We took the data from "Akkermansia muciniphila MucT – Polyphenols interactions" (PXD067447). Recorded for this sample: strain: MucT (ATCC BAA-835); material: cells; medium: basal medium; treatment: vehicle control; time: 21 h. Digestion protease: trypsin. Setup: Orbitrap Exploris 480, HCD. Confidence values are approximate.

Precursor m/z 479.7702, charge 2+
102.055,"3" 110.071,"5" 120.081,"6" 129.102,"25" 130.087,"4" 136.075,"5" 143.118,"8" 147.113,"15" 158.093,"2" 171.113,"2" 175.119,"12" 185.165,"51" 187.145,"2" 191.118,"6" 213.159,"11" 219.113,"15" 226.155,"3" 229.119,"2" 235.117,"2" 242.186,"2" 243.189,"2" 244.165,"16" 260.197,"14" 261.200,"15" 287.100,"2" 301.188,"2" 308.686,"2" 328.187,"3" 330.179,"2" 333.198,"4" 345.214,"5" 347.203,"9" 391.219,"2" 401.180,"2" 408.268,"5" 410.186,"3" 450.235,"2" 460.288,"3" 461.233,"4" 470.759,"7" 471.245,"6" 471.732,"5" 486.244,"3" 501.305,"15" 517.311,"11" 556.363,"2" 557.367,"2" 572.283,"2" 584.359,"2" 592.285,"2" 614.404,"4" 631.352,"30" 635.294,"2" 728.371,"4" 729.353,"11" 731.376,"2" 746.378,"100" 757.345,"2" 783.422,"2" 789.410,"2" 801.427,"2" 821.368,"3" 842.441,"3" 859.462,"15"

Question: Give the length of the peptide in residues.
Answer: 9 residues long.

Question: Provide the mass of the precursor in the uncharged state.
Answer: Neutral mass = 2 × (m/z − 1.00728) = 957.526 Da.

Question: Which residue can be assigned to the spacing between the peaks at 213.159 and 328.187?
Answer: Measured gap 115.028 versus residue mass 115.027: a match to aspartate (D).

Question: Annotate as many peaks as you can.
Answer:
  175.119 y1 +R
  347.203 y3 +TA
  460.288 y4 +I
  517.311 y5 +G
  631.352 y6 +N
  746.378 y7 +D
  859.462 y8 +I
  213.159 b2 +VI
  328.187 b3 +D
  158.093 y1-NH3
  330.179 y3-NH3
  728.371 y7-H2O
  729.353 y7-NH3
  842.441 y8-NH3
  185.165 a2
  470.759 precursor-H2O^2+
  143.118 int(GI-CO)
  171.113 int(GI)
  229.119 int(ID)
  287.100 int(DNG)

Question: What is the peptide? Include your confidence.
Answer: VIDNGITAR (confidence 0.99)

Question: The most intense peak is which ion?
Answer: The m/z 746.378 peak is y7, meaning the last 7 residues (DNGITAR), charge 1+.